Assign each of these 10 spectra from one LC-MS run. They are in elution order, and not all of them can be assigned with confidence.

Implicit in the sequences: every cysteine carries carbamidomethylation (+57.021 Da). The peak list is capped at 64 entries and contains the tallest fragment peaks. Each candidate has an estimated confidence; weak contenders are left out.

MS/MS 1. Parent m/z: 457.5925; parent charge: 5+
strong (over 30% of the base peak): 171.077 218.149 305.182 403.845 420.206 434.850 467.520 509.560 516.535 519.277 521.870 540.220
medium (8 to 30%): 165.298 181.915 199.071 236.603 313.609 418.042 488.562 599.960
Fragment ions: {"218.149": "y2", "305.182": "y3", "420.206": "y4", "467.520": "b11^3+", "516.535": "b12^3+", "519.277": "y5", "540.220": "b13^3+"}
What it could be:
- DMHACHEHRPEM[Oxidation]AM[Oxidation]VDSAK - toss-up
- DM[Oxidation]HACHEHRPEMAM[Oxidation]VDSAK - long shot
- DM[Oxidation]HACHEHRPEM[Oxidation]AMVDSAK - long shot
The site of the modification is ambiguous.

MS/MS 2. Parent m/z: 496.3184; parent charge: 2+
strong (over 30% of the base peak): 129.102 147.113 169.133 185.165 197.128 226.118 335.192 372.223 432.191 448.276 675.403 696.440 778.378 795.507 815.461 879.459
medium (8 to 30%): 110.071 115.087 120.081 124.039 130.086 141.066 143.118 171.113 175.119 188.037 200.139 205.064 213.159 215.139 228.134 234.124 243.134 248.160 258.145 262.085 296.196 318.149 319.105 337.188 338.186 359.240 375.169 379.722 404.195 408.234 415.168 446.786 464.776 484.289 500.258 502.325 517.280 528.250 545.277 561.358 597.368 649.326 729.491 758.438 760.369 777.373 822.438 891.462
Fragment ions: {"110.071": "immonium H", "129.102": "y1-H2O", "130.086": "y1-NH3", "147.113": "y1", "169.133": "a2", "197.128": "b2", "296.196": "b3", "446.786": "y8^2+", "484.289": "y4", "597.368": "y5", "696.440": "y6", "795.507": "y7"}
What it could be:
- VPVVISHLK - near certain
Looks chimeric with: LGM[Oxidation]NIISTK/2 at m/z 496.78, with b2 171.113, y2 248.160, b3 318.149, y3 335.192, b4 432.191, y4 448.276, b5 545.277, y5 561.358, y6 675.403, y7 822.438, y8 879.459

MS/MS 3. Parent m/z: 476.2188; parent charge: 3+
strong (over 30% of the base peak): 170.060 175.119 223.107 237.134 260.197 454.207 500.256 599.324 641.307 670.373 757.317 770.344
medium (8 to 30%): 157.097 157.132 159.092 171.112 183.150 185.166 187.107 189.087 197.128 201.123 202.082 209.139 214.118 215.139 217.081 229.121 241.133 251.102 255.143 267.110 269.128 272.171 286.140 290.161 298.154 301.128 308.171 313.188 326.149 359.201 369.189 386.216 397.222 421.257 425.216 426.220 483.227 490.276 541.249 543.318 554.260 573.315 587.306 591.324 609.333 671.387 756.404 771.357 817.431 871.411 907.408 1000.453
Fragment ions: {"175.119": "y1", "454.207": "y7^2+", "641.307": "y5", "770.344": "y6", "907.408": "y7"}
What it could be:
- AGLDYHEYATMR - very likely
Looks chimeric with: HVALSTFAVNNPR/3 at m/z 475.92, with b2 237.134, y2 272.171, b3 308.171, y3 386.216, b4 421.257, y4 500.256, y5 599.324, b6 609.333, b7 756.404, y7 817.431

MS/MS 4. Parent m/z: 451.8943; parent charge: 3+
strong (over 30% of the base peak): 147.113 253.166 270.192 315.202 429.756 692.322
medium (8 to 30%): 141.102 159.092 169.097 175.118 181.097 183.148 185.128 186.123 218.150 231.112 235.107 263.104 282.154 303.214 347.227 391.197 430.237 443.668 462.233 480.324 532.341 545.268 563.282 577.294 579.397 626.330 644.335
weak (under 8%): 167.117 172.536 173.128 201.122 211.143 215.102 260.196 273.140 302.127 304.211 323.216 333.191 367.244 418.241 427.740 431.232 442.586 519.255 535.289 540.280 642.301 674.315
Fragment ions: {"147.113": "y1", "201.122": "y2-NH3", "218.150": "y2", "273.140": "b5-H2O^2+", "315.202": "y3", "391.197": "b3", "462.233": "b4", "535.289": "a5", "545.268": "b5-H2O", "563.282": "b5", "577.294": "y5", "644.335": "b6-H2O", "674.315": "y6-H2O", "692.322": "y6"}
What it could be:
- KFDATVDFDPAK - near certain

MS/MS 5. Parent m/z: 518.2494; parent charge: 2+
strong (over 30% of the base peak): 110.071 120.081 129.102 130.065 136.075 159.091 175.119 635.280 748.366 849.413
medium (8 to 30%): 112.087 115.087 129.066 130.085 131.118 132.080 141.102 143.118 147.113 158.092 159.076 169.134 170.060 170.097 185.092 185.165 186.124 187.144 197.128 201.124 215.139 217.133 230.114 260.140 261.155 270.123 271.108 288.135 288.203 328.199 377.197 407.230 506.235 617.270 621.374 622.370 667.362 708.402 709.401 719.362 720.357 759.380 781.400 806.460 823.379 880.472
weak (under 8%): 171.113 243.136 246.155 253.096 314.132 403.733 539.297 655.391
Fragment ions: {"112.087": "immonium R-NH3", "158.092": "y1-NH3", "159.091": "immonium W", "175.119": "y1", "246.155": "y2", "260.140": "a2", "270.123": "b2-H2O", "288.135": "b2", "377.197": "y3", "506.235": "y4", "617.270": "y5-H2O", "635.280": "y5", "748.366": "y6", "849.413": "y7"}
What it could be:
- WTIEEMAR - near certain

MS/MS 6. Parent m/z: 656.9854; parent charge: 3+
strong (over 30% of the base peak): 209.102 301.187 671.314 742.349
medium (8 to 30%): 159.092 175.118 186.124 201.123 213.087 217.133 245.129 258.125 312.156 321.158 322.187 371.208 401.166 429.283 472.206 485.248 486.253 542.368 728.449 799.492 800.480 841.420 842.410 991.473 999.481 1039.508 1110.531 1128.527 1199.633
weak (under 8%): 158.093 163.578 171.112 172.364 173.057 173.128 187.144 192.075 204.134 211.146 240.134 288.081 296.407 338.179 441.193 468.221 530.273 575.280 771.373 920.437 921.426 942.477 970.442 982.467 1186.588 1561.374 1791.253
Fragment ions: {"158.093": "y1-NH3", "159.092": "immonium W", "171.112": "internal VA", "173.128": "internal TV-CO", "175.118": "y1", "186.124": "b2", "201.123": "internal TV", "213.087": "internal PD", "312.156": "internal PDV", "321.158": "y2-NH3", "338.179": "y2", "401.166": "internal DVEG", "441.193": "internal PDVE", "468.221": "y3-NH3", "485.248": "y3", "530.273": "b5", "671.314": "y5", "742.349": "b7", "841.420": "b8", "942.477": "y8", "982.467": "y9-NH3", "999.481": "y9", "1110.531": "b11-H2O", "1128.527": "b11"}
What it could be:
- GKWGTPDVEGTVAGEFYR - near certain

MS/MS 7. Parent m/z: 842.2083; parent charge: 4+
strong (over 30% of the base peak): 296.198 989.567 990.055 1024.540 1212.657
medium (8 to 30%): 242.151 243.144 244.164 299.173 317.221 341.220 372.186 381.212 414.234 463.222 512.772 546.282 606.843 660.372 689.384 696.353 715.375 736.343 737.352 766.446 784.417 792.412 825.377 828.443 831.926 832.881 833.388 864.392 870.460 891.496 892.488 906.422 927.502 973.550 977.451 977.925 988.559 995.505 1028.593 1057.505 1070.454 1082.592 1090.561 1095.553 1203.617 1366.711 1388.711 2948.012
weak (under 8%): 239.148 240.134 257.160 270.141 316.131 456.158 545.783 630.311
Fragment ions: {"242.151": "internal GAI", "257.160": "y5-H2O^2+", "296.198": "internal PVV", "299.173": "internal LGQ", "316.131": "internal PMS", "317.221": "y3", "372.186": "internal ENK", "463.222": "internal EYLG", "545.783": "b9^2+", "546.282": "b9^2+ isotope", "606.843": "y14^2+", "689.384": "y7", "784.417": "b14-NH3^2+", "792.412": "y17^2+", "891.496": "y19^2+", "927.502": "b8", "989.567": "y21^2+", "1090.561": "b9", "1212.657": "y14", "1388.711": "b12"}
What it could be:
- IIQKPMSEYLGQPVVVENKPGAGGAIGTDVVAK - very likely

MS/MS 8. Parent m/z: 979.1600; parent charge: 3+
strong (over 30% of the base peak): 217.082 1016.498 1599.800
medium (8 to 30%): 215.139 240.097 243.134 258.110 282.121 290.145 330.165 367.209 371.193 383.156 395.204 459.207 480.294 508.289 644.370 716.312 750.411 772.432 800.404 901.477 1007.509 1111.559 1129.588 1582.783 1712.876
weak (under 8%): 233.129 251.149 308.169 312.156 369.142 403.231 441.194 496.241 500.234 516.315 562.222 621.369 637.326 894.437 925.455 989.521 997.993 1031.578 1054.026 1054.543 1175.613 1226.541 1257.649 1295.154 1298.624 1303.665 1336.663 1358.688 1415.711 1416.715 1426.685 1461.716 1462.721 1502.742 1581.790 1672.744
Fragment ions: {"215.139": "internal EI-CO", "217.082": "b2", "240.097": "internal EQ-H2O", "243.134": "internal EI", "251.149": "internal HL", "258.110": "internal EQ", "282.121": "internal SGH", "290.145": "y2", "308.169": "internal GHL", "312.156": "b3-H2O", "330.165": "b3", "371.193": "internal IEQ", "395.204": "internal LSGH", "403.231": "y3", "441.194": "b4-H2O", "459.207": "b4", "500.234": "y8-NH3^2+", "516.315": "y4", "644.370": "y5", "716.312": "b6", "772.432": "y6", "800.404": "y14^2+", "901.477": "y7", "925.455": "b8-NH3", "1016.498": "y8", "1054.026": "y19^2+", "1111.559": "y9-H2O", "1129.588": "y9", "1257.649": "y10", "1295.154": "y23-NH3^2+", "1303.665": "y23^2+", "1336.663": "b12", "1358.688": "y11", "1415.711": "y12", "1416.715": "b13-NH3", "1502.742": "y13", "1581.790": "y14-H2O", "1582.783": "y14-NH3", "1599.800": "y14", "1712.876": "y15"}
What it could be:
- SEIEQEILSGHLPSGTQIDEQQLIDR - near certain

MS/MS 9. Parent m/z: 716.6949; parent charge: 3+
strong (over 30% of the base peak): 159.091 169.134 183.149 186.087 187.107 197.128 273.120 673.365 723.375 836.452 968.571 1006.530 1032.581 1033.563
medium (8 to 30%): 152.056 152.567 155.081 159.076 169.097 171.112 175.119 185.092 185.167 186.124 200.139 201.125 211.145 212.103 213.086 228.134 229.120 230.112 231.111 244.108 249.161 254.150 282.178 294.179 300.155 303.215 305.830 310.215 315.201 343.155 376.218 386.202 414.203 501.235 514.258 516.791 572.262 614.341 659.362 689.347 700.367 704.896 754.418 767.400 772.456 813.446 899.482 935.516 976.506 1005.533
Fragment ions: {"273.120": "b3", "300.155": "internal IDA", "310.215": "internal PVI", "376.218": "y3", "386.202": "b4", "501.235": "b5", "516.791": "y9^2+", "572.262": "b6", "723.375": "y6", "772.456": "y7-CH4SO", "836.452": "y7", "935.516": "y8", "968.571": "y9-CH4SO", "1032.581": "y9"}
What it could be:
- SGQIDAMANLDPVISM[Oxidation]LTQK - very likely

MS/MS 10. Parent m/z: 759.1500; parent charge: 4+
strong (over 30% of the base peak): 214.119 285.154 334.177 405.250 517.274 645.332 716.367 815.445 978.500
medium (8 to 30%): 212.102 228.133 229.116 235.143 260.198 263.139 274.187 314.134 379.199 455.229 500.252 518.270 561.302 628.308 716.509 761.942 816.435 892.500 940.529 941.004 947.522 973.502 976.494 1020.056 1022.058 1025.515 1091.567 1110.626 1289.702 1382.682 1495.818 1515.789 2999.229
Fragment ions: {"214.119": "internal NV", "228.133": "internal VQ", "229.116": "internal EV", "235.143": "internal YV-CO", "263.139": "internal YV", "274.187": "y2", "314.134": "internal PTD", "334.177": "b3", "500.252": "y4-NH3", "517.274": "y4", "561.302": "b5", "628.308": "y5-NH3", "645.332": "y5", "716.367": "y6", "815.445": "y7", "973.502": "y16^2+", "978.500": "y8"}
What it could be:
- IGYVQPTDTIVYNVHELLYVAQNEVR - very likely

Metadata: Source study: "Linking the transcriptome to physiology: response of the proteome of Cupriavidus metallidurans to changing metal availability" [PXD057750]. The sample was obtained from Cupriavidus metallidurans CH34. Ultrasonication, ultracentrifugation into soluble and membrane fractions, SP3 digestion with trypsin/Lys-C, C18 cleanup; 180 min nanoLC gradient, Orbitrap Exploris 480 with FAIMS, label-free. Sample details: medium: Tris-buffered mineral salt medium with sodium gluconate. The protease used was trypsin. Fragmentation by HCD; spectra measured on Orbitrap Exploris 480.